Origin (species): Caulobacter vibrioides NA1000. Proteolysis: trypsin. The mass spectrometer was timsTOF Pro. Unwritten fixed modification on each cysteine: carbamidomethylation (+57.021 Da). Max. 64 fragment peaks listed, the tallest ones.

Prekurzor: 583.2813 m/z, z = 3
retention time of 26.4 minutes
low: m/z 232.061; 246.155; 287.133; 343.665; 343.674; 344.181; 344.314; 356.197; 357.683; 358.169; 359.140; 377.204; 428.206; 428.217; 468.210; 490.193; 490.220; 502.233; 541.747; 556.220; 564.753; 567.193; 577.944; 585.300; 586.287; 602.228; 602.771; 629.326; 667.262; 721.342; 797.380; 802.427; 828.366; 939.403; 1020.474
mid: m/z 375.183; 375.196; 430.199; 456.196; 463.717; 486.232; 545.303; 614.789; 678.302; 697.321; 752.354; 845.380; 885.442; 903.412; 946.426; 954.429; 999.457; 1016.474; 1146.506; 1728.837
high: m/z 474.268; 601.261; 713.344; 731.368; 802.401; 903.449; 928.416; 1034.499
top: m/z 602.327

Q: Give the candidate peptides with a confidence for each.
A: DDKNQIMTAEGAVEAR [99%]

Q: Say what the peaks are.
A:
y2: 246.155
y3-NH3: 358.169
y3: 375.196
y4: 474.268
internal DKNQ: 486.232
y5: 545.303
b10-H2O²⁺: 564.753
y6-NH3: 585.300
b5: 601.261
y6: 602.327
y12-H2O²⁺: 629.326
b6-NH3: 697.321
y7-H2O: 713.344
y7: 731.368
y8: 802.401
b7-NH3: 828.366
b7: 845.380
y9-H2O: 885.442
y9: 903.449
b8-H2O: 928.416
b8: 946.426
b9-H2O: 999.457
y10-H2O: 1016.474
y10: 1034.499
b10: 1146.506

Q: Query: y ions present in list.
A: y2, y3, y4, y5, y6, y7, y8, y9 and y10.

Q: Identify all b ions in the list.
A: b5, b7, b8 and b10.